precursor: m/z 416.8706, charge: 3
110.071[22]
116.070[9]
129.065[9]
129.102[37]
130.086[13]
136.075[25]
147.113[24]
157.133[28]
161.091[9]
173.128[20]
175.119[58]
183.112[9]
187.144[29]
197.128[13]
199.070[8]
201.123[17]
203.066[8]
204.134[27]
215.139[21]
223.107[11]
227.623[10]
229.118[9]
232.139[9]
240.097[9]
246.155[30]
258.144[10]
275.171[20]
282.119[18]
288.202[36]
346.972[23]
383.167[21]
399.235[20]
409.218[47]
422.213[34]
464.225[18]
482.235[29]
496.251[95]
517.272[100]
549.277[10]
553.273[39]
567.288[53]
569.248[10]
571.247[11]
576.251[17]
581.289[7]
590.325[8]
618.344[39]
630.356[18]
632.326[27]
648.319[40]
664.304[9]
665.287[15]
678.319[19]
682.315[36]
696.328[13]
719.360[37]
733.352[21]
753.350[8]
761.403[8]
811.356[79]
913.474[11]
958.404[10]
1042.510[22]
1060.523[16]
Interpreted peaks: 175.119 -> y_1 +R, 246.155 -> y_2 +A, 409.218 -> y_3 +Y, 496.251 -> y_4 +S, 567.288 -> y_5 +A, 696.328 -> y_6 +E, 581.289 -> y_10 2+, 282.119 -> b_2 +SH[+57.0215], 383.167 -> b_3 +T, 482.235 -> b_4 +V, 553.273 -> b_5 +A, 682.315 -> b_6 +E, 753.350 -> b_7 +A, 549.277 -> y_5-H2O, 678.319 -> y_6-H2O, 464.225 -> b_4-H2O, 664.304 -> b_6-H2O, 110.071 -> immonium H, 136.075 -> immonium Y
Best candidate: SH[+57.0215]TVAEASYAR (65%) or [+57.0215]-SHTVAEASYAR (25%)
Protein match: Unconventional myosin-Ig (Myo1g, Q5SUA5) | Location: 348-358 | Organism: Mus musculus | Precursor neutral mass: 1247.590 Da

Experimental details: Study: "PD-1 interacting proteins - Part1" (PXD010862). The sample originates from Mus musculus. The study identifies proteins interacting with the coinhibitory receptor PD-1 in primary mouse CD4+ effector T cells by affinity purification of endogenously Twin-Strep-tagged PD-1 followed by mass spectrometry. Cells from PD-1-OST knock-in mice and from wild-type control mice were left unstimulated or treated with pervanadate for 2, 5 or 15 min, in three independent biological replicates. Experimental condition: material: CD4+ effector T cells; extract: Strep-Tactin affinity purification of PD-1 complexes. The protease here was trypsin. Spectrometer: Orbitrap Fusion Lumos. Multiply charged fragments may be listed at their singly charged m/z, since the data were charge-deconvoluted.